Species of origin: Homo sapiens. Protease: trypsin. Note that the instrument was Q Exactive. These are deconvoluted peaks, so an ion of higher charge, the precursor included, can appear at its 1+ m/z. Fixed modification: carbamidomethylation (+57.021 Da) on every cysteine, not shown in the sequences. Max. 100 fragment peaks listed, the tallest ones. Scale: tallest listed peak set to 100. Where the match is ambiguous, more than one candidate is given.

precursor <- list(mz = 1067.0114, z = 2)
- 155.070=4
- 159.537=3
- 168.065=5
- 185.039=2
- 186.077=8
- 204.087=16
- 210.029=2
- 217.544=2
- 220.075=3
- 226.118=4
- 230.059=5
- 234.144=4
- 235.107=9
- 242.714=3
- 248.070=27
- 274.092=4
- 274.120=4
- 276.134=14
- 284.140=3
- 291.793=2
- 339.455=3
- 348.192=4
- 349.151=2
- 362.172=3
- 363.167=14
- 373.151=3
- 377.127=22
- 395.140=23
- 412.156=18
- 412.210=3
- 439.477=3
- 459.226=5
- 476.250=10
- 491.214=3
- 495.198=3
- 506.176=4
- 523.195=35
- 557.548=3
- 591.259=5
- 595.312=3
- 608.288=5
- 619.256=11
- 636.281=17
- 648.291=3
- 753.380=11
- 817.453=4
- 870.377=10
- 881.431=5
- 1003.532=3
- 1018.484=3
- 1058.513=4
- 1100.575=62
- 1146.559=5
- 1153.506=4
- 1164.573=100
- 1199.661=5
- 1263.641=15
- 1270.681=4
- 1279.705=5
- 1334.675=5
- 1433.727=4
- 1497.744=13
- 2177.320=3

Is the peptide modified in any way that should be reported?
Yes, it bears oxidation on M14.

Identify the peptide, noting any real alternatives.
CSFQIYAVPWQGTM[Oxidation]TLSK
Assignment confidence: firm

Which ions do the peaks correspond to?
220.075 = a2 | 230.059 = b2-H2O | 234.144 = y2 | 235.107 = internal SF | 248.070 = b2 | 276.134 = internal FQ | 284.140 = internal PW | 348.192 = internal IYA | 362.172 = internal M[Oxidation]TL | 363.167 = internal SFQ | 377.127 = b3-H2O | 395.140 = b3 | 476.250 = internal SFQI | 523.195 = b4 | 595.312 = y5 | 608.288 = a5 | 619.256 = b5-NH3 | 636.281 = b5 | 753.380 = y7 | 870.377 = b7 | 881.431 = y8 | 1100.575 = y10-CH4SO | 1146.559 = y10-H2O | 1164.573 = y10 | 1263.641 = y11 | 1270.681 = y12-CH4SO | 1334.675 = y12 | 1497.744 = y13